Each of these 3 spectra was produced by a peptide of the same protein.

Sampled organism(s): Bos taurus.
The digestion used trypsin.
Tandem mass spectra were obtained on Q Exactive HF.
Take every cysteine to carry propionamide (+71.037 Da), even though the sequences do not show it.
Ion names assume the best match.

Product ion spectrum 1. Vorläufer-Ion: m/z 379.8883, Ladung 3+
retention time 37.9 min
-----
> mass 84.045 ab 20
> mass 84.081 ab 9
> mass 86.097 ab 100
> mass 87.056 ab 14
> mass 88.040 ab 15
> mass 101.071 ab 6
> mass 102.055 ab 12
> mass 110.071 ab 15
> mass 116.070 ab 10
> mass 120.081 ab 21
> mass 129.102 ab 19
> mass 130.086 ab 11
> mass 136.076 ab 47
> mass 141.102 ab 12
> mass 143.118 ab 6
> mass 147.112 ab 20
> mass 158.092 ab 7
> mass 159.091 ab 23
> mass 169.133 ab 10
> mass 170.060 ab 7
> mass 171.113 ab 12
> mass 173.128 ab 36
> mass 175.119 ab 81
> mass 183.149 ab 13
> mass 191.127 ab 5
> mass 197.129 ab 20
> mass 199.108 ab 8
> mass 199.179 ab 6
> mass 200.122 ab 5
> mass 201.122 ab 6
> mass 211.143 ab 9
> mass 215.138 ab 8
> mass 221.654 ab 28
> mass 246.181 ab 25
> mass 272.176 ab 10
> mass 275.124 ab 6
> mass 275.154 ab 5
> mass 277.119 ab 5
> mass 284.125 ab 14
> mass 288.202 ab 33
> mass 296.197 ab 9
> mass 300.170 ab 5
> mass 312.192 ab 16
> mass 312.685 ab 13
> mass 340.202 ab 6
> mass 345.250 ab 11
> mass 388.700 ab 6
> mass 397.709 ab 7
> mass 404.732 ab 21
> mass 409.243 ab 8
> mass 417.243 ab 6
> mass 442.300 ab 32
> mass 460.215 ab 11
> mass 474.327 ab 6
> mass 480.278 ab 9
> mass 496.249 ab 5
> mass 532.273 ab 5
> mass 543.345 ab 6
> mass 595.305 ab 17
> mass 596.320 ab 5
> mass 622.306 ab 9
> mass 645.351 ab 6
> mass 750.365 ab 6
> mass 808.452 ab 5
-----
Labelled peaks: {"y1": 147.11, "y2": 246.18, "y3": 345.25, "y3 2+": 173.13, "y4": 442.30, "y4 2+": 221.65, "y5": 543.35, "y5 2+": 272.18, "b2": 199.11, "b3": 312.19, "b4": 409.24, "b5": 480.28, "b6": 595.31, "y1-H2O": 129.10, "y1-NH3": 130.09, "y8-H2O": 808.45, "y8-H2O 2+": 404.73, "a2": 171.11, "PAD internal": 284.13, "PVV internal": 296.20, "imm. K-NH3": 84.08, "imm. L/I": 86.10, "imm. D": 88.04}
Best match: TPLPADTPVVK (0.99)

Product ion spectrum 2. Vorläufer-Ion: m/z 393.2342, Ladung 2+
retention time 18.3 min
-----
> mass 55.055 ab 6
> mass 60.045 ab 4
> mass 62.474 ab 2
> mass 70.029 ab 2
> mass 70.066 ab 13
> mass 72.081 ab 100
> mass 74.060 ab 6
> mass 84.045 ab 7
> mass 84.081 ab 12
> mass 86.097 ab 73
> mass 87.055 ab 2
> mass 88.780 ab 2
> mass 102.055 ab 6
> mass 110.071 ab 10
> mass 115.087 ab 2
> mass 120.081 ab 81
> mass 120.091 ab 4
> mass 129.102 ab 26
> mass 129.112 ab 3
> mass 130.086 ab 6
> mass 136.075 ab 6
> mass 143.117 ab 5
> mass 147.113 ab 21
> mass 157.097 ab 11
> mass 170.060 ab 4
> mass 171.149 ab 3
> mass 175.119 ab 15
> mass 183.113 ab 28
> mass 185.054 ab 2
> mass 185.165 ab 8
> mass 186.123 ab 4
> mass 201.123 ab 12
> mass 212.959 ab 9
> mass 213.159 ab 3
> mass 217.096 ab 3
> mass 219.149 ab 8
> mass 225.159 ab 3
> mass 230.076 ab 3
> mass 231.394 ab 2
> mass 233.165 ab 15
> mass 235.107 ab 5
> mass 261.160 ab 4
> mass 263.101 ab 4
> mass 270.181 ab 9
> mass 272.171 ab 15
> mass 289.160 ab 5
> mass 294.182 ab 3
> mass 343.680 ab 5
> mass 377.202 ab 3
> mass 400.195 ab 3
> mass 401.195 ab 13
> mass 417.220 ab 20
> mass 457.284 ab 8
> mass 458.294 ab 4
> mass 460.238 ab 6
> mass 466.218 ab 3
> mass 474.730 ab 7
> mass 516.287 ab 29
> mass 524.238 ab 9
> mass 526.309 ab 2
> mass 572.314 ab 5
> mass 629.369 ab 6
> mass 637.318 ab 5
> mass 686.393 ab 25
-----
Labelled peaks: {"y1": 175.12, "y2": 289.16, "y3": 417.22, "y4": 516.29, "y5": 629.37, "y6": 686.39, "b2": 157.10, "b3": 270.18, "y3-NH3": 400.20, "a2": 129.10, "LV-CO internal": 185.17, "LV internal": 213.16, "imm. V": 72.08, "imm. Q-NH3": 84.05, "imm. L/I": 86.10, "imm. N": 87.06, "imm. R": 129.11}
Best match: VGLVQNR (0.99)

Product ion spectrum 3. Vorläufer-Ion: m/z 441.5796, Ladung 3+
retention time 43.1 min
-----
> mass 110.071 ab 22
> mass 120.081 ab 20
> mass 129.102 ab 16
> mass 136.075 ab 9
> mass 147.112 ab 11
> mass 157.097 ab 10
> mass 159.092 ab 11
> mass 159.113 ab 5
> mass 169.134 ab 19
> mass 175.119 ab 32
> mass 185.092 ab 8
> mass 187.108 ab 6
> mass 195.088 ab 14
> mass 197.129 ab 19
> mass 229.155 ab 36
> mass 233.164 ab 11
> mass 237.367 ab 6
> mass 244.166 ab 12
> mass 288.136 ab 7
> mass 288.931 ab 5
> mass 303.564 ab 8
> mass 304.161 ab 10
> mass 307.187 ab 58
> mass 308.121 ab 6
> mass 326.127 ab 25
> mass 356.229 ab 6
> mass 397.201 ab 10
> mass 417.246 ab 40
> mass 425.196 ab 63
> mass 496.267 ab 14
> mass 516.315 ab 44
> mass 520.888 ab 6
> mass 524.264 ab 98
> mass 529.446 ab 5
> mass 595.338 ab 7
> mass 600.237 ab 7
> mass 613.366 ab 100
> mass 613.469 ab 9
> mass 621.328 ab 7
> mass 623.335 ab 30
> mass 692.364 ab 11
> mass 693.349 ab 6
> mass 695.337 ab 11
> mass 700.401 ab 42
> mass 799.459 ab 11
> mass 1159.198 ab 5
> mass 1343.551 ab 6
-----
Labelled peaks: {"y1": 175.12, "y2": 304.16, "y3": 417.25, "y4": 516.32, "y5": 613.37, "y5 2+": 307.19, "y6": 700.40, "y7": 799.46, "b2": 195.09, "b3": 326.13, "b4": 425.20, "b5": 524.26, "b6": 623.34, "b3-H2O": 308.12, "b7-H2O": 692.36, "a4": 397.20, "a5": 496.27, "a6": 595.34, "SP-CO internal": 157.10, "VS-CO internal": 159.11, "PV-CO internal": 169.13, "SP internal": 185.09, "VS internal": 187.11, "PV internal": 197.13, "GMV internal": 288.14, "imm. H": 110.07}
Best match: HGMVVVSPVLER (0.99)

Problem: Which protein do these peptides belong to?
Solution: Beta-ureidopropionase 1 (UPB1, A0A3Q1MFR9).

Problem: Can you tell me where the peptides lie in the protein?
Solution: VGLVQNR (74-80), TPLPADTPVVK (81-91), HGMVVVSPVLER (158-169).

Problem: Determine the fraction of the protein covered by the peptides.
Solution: 30 out of 435 residues (7%).